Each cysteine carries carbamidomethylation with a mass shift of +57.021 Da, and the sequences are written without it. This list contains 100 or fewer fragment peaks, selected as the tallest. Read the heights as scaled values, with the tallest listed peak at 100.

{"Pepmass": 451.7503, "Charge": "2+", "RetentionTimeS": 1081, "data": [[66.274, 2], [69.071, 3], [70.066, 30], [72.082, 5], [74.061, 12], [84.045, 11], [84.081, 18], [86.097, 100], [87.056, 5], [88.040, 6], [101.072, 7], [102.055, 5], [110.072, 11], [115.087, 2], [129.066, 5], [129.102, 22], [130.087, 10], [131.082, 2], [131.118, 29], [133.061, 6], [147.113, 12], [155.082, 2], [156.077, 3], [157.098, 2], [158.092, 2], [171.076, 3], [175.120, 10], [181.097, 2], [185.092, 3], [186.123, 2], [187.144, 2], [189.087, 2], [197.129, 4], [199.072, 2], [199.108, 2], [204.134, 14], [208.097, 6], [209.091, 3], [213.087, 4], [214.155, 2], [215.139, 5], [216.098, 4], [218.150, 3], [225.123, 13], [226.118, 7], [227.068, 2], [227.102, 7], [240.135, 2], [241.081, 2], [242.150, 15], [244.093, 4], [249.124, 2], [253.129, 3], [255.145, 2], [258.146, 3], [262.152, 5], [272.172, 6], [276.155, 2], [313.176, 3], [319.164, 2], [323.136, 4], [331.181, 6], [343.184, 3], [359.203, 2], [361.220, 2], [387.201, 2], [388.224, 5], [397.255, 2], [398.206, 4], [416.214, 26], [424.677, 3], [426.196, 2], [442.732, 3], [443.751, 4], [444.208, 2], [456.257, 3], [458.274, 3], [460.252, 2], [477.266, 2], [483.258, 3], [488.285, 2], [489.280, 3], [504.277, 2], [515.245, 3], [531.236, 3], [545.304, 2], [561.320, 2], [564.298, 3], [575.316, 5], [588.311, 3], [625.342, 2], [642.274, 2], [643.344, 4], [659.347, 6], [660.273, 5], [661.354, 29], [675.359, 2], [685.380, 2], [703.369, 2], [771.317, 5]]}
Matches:
1) LQPSSTAAK	99%
PTMs: none; Monoisotopic mass: 901.4869 Da; Share of listed intensity explained: 48%; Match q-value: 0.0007; Source protein: Corrinoid adenosyltransferase MMAB (Mmab, Q9D273); Protein positions: 40-48; Organism: Mus musculus
Fragment assignments: 86.097 is L/I immonium | 70.066 is P immonium | 661.354 is y7 | 129.102 is y1-H2O | 84.081 is K-NH3 immonium | 242.150 is b2 | 225.123 is b2-NH3 | 147.113 is y1 | 74.061 is T immonium | 84.045 is Q-NH3 immonium | 130.087 is y1-NH3 | 101.072 is Q immonium | 331.181 is y7++ | 643.344 is y7-H2O | 564.298 is y6 | 218.150 is y2 | 515.245 is PSSTAA internal | 477.266 is y5 | 444.208 is PSSTA internal | 214.155 is a2

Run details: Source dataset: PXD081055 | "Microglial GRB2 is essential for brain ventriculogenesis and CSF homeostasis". Organism of origin: Mus musculus. Conditions of this sample: material: whole brain; genotype: wild type (Grb2 fl/fl control). The enzyme used for digestion was trypsin. Peptides were fragmented with HCD and the spectra were recorded on Q Exactive Plus.